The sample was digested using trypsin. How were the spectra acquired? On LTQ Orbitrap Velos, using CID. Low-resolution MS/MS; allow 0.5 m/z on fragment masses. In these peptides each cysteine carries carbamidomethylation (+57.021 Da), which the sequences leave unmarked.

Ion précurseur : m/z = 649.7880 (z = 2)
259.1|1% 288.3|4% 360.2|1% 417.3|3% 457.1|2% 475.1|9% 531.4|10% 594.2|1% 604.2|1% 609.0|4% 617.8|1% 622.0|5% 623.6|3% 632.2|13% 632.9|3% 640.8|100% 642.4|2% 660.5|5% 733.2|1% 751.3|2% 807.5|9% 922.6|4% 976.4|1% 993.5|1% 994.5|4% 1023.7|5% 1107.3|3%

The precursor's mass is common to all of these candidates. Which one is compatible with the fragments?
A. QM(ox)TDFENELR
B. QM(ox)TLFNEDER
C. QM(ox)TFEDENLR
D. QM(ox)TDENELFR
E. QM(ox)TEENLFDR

Pick A, QM(ox)TDFENELR.

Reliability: high, 99%
Peak assignments: 259.1 b2-NH3, 288.3 y2, 360.2 b3-NH3, 417.3 y3, 475.1 b4-NH3, 531.4 y4, 640.8 parent-H2O++, 660.5 y5, 751.3 b6-NH3, 807.5 y6, 922.6 y7, 993.5 b8-H2O, 994.5 b8-NH3, 1023.7 y8